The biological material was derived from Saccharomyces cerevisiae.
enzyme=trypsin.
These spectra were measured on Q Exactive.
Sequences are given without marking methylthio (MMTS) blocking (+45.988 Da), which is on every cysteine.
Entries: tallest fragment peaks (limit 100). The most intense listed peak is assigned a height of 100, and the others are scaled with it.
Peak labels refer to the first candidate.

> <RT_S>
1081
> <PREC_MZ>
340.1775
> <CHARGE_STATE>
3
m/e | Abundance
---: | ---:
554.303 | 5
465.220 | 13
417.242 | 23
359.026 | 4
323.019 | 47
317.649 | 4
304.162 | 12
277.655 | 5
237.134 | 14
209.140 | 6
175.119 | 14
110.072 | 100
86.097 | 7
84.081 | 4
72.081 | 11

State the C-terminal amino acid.
Arginine, R.

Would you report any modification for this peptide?
No modifications to list.

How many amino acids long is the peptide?
8 residues in total.

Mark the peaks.
175.119 y1; 304.162 y2; 417.242 y3; 554.303 y4; 277.655 y4(2+); 237.134 b2; 465.220 b4; 209.140 a2; 72.081 immonium V; 86.097 immonium L/I; 110.072 immonium H

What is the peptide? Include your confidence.
HVNNHLER (99%)

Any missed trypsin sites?
None.

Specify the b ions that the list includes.
b2 and b4.